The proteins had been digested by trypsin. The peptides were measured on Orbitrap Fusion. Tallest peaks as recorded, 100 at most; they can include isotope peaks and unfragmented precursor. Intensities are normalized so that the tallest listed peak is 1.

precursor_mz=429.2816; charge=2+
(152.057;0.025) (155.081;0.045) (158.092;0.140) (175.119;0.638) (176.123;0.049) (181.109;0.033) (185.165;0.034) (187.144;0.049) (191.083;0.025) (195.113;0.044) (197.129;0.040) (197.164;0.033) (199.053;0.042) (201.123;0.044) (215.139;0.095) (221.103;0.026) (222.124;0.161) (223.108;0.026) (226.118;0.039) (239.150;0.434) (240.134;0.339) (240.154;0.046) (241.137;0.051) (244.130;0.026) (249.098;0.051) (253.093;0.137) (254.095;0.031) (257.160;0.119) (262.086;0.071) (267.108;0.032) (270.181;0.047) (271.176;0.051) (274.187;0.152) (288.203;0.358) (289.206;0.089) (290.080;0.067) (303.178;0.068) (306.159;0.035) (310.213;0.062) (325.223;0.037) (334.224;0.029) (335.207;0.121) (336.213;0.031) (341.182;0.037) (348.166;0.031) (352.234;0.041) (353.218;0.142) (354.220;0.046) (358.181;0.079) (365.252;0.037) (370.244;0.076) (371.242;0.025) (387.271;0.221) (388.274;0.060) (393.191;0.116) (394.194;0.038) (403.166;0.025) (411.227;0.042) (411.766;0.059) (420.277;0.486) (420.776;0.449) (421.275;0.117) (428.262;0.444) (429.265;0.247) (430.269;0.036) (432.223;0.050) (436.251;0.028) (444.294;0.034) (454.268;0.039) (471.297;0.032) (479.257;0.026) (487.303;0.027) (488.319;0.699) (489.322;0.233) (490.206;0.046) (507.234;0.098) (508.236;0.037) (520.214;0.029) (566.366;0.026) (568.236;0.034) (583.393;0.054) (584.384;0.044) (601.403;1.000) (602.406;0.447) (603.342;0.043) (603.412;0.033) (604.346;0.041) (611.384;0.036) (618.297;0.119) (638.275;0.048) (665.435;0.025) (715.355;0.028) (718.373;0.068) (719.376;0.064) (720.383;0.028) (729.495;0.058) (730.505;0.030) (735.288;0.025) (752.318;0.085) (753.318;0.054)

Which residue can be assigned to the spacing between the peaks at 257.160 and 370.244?
The two peaks differ by 113.084; this matches leucine or isoleucine (L/I), residue mass 113.084.

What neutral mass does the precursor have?
The neutral mass is 856.549 Da, from (m/z − 1.00728) × 2.

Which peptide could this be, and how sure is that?
1. QKLTLVR: 99%

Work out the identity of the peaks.
175.119 y1; 274.187 y2; 387.271 y3; 488.319 y4; 601.403 y5; 729.495 y6; 365.252 y6^2+; 257.160 b2; 370.244 b3; 471.297 b4; 158.092 y1-NH3; 583.393 y5-H2O; 239.150 b2-H2O; 240.134 b2-NH3; 352.234 b3-H2O; 353.218 b3-NH3; 454.268 b4-NH3; 566.366 b5-H2O; 665.435 b6-H2O; 420.277 prec-H2O^2+; 187.144 int LT-CO; 197.129 int LT-H2O; 215.139 int LT; 176.123 y1 13C; 240.154 b2-H2O 13C; 241.137 b2-NH3 13C; 354.220 b3-NH3 13C; 388.274 y3 13C; 420.776 prec-H2O^2+ 13C; 421.275 prec-H2O^2+ 13C2; 489.322 y4 13C; 602.406 y5 13C; 603.412 y5 13C2; 730.505 y6 13C
Looks chimeric with: C[Carbamidomethyl]EIKNMNSMR, charge 3, m/z 428.19; its peaks: 290.080 b2; 306.159 y2; 393.191 y3; 403.166 b3; 507.234 y4; 638.275 y5; 752.318 y6